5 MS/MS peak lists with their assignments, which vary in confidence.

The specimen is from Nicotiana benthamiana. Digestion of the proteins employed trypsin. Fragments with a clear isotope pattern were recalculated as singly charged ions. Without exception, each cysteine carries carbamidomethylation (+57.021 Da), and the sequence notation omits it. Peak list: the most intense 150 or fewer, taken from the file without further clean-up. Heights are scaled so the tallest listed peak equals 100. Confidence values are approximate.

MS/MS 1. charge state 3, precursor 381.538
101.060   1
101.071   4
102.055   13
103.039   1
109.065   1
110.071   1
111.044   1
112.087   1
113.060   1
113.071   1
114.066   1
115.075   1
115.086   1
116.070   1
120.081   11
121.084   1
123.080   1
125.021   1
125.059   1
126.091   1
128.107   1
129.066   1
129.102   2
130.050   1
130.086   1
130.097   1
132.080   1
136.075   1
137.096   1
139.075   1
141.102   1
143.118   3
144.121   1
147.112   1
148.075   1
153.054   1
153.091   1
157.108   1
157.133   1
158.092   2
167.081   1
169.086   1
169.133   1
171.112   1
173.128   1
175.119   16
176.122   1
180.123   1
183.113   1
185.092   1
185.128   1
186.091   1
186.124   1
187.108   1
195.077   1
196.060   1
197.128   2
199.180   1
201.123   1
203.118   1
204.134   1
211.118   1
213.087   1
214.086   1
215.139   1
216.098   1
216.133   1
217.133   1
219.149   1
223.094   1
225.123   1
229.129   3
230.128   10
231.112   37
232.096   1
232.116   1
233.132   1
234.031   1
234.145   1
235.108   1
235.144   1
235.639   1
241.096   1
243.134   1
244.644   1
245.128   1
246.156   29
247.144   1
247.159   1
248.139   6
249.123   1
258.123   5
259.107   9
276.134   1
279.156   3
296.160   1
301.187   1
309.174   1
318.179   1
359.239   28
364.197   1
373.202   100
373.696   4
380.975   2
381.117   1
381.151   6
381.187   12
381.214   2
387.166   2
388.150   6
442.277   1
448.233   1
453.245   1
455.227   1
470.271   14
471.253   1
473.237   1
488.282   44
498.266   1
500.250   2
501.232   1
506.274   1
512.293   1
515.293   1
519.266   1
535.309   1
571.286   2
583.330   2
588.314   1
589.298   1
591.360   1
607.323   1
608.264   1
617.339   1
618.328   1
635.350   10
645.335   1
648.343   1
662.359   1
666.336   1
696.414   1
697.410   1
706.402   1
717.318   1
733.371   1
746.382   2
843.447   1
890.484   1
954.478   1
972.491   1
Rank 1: not identified

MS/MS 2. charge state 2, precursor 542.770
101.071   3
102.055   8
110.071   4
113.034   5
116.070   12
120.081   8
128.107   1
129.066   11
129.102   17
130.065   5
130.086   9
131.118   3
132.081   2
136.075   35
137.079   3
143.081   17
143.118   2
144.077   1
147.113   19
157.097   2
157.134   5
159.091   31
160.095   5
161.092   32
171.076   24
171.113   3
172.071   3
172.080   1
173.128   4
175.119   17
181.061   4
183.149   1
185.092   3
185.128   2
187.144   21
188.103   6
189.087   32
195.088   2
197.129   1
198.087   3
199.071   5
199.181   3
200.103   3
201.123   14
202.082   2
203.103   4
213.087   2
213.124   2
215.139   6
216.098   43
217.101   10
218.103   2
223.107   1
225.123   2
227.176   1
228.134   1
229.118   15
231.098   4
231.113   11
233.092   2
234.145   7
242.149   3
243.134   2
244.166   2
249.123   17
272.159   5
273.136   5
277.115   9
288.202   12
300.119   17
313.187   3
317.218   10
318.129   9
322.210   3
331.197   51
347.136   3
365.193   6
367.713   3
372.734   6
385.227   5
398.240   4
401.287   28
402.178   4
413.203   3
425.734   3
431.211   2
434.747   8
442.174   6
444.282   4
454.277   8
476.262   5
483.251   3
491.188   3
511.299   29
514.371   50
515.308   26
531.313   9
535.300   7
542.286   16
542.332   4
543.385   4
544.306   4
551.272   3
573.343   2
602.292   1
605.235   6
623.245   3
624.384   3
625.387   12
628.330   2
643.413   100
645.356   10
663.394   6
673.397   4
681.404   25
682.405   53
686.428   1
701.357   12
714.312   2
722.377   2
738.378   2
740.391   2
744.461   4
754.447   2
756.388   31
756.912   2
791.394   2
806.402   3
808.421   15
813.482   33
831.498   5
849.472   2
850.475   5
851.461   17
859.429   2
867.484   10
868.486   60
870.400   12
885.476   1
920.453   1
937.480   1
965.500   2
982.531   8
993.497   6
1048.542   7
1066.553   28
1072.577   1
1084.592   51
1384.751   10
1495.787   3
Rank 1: EFYNSIPSK (98%)
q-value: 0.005
Explained peaks:
331.197  y(3)
136.075  imm(Y)
147.113  y(1)
129.102  y(1)-H2O
249.123  a(2)
808.421  y(7)
645.356  y(6)
130.086  y(1)-NH3
277.115  b(2)
531.313  y(5)
120.081  imm(F)
102.055  a(1)
234.145  y(2)
444.282  y(4)
313.187  y(3)-H2O
623.245  b(5)-H2O
137.079  imm(Y) isotope
628.330  y(6)-NH3
791.394  y(7)-NH3
937.480  y(8)-H2O

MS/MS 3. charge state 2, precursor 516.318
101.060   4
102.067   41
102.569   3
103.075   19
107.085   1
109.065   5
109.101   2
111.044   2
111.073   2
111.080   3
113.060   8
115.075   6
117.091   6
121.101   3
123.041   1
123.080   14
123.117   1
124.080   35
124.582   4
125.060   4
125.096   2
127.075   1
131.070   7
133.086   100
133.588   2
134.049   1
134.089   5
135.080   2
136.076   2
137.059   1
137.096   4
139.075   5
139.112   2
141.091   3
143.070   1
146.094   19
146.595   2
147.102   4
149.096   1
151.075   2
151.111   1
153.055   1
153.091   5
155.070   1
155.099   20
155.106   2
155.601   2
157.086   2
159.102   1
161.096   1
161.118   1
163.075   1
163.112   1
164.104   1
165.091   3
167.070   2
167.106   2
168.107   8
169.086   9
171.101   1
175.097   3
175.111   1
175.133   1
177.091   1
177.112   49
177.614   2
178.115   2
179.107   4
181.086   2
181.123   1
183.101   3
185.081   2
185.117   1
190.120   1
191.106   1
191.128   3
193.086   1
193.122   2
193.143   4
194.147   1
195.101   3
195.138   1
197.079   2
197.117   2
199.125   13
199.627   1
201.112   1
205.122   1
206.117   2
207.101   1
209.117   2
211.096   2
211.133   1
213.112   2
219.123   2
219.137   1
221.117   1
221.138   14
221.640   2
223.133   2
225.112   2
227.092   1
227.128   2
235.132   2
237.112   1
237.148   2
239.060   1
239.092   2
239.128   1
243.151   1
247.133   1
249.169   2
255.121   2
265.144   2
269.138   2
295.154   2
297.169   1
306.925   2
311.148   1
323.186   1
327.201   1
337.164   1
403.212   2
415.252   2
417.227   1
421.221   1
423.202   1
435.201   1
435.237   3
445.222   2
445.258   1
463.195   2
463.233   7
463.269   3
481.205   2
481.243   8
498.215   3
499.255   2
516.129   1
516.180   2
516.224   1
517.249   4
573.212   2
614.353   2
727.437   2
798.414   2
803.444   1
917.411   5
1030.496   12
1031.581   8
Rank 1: unknown

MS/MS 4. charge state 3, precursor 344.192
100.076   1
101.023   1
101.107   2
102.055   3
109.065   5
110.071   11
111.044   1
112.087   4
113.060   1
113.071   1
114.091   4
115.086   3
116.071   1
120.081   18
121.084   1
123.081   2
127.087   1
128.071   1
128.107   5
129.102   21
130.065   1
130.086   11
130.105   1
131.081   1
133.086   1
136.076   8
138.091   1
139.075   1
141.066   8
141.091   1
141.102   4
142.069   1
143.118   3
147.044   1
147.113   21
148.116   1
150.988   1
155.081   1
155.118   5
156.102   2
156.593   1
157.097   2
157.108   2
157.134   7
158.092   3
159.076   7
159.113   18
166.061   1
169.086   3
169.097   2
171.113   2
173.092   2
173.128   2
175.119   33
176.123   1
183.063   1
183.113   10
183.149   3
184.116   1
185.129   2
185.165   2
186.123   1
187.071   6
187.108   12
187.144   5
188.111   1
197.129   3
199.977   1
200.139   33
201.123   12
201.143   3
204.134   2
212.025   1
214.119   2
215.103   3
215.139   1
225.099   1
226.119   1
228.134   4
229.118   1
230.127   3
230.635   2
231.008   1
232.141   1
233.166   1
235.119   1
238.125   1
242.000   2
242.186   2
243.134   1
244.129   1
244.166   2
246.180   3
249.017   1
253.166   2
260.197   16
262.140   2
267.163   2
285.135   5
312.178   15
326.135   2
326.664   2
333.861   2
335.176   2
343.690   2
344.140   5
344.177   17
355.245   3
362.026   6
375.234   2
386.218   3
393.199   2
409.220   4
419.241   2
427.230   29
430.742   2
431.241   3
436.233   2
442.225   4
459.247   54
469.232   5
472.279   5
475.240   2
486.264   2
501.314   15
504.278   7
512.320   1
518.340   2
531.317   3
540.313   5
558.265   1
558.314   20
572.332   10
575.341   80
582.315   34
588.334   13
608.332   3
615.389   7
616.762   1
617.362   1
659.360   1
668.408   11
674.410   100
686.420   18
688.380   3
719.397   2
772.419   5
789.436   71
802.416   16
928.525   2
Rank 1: no peptide assigned

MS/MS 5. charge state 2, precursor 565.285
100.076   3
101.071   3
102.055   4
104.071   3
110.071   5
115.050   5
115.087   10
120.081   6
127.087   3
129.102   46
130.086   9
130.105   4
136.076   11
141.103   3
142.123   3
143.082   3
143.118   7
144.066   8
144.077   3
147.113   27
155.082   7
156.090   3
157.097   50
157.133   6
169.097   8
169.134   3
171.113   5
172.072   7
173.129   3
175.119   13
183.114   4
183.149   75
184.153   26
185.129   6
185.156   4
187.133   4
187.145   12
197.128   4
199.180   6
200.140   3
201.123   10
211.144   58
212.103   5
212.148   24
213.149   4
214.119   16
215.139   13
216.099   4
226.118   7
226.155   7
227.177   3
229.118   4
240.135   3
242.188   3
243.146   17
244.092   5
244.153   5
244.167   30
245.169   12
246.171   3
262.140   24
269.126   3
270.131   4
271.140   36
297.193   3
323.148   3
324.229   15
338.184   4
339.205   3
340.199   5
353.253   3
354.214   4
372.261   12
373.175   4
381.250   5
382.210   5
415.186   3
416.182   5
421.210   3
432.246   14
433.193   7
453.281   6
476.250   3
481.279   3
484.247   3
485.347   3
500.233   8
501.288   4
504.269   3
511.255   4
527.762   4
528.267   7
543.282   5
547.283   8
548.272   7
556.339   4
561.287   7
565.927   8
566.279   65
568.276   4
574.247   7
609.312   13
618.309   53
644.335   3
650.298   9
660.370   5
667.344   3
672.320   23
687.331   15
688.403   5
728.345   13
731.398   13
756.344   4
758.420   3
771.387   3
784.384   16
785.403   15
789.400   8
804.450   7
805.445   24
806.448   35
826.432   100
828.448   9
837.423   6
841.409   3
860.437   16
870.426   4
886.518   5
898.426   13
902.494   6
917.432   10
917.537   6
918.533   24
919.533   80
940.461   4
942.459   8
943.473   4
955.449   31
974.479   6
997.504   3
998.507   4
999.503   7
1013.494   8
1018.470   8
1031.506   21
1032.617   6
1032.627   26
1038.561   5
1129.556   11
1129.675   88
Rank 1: unknown